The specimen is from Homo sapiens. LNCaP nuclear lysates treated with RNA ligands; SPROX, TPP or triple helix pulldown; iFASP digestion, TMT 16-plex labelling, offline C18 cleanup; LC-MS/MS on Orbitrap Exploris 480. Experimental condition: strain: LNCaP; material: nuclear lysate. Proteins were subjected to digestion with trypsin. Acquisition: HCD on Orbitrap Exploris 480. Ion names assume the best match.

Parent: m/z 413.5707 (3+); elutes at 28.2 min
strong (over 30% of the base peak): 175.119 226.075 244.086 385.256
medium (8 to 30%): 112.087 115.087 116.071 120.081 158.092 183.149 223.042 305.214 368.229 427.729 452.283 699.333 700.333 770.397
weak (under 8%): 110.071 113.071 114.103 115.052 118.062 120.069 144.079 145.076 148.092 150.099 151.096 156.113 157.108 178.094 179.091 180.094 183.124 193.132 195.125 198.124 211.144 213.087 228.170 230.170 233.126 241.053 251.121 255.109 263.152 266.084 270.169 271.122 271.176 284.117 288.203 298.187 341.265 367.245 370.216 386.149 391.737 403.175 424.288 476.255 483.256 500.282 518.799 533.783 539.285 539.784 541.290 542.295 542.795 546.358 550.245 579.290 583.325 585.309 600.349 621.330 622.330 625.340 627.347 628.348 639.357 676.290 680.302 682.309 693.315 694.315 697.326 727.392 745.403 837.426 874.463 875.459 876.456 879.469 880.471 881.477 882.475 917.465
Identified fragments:
m/z 175.12: y1+
m/z 288.20: y2+
m/z 385.26: y3+
m/z 193.13: y3++
m/z 500.28: y4+
m/z 452.28: b1+
m/z 583.33: b2+
m/z 370.22: b3++
m/z 427.73: b4++
m/z 476.26: b5++
m/z 157.11: y1-H2O+
m/z 158.09: y1-NH3+
m/z 271.18: y2-NH3+
m/z 367.25: y3-H2O+
m/z 368.23: y3-NH3+
m/z 483.26: y4-NH3+
m/z 639.36: y5-NH3+
m/z 770.40: y6-NH3+
m/z 837.43: b4-NH3+
m/z 424.29: a1+
m/z 183.15: internal PI-CO
m/z 211.14: internal PI
m/z 213.09: internal DP
m/z 403.18: internal MRD
m/z 112.09: immonium R-NH3
m/z 120.08: immonium F
m/z 305.21: whole tag
Top candidate: (+304.21)-FMRDPIR
Certainty: 0.99
Modifications: a TMTpro tag on the N-terminus
Formula: C49[13C]7H92N14[15N]2O13S
Monoisotopic mass: 1237.6926 Da
Explained intensity: 54%
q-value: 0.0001
Precursor neutral mass: 1237.690 Da